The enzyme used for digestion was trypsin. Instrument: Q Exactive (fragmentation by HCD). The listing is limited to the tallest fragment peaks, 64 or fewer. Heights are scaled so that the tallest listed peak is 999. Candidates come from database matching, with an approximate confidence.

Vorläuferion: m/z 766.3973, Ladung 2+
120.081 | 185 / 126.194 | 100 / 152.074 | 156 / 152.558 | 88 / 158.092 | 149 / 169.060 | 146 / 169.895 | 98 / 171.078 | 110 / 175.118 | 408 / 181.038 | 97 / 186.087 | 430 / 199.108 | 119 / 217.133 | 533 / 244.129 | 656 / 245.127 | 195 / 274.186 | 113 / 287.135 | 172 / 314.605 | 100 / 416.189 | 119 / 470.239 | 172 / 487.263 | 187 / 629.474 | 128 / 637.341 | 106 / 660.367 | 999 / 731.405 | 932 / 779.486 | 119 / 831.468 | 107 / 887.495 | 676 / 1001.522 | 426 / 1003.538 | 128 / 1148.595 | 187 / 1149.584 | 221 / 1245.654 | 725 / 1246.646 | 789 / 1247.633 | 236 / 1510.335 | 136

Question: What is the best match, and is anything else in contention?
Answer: NATPFNGVAPSTTVR (confidence 99%)

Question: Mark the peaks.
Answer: y1 +R = 175.118 | y2 +V = 274.186 | y6 = 660.367 | y7 +A = 731.405 | y9 +GV = 887.495 | y10 +N = 1001.522 | y11 +F = 1148.595 | y12 +P = 1245.654 | b2 +NA = 186.087 | b3 +T = 287.135 | b2-NH3 = 169.060 | a2 = 158.092 | internal TP = 199.108 | internal PF-CO = 217.133 | internal PF = 245.127 | internal PFNG = 416.189 | immonium F = 120.081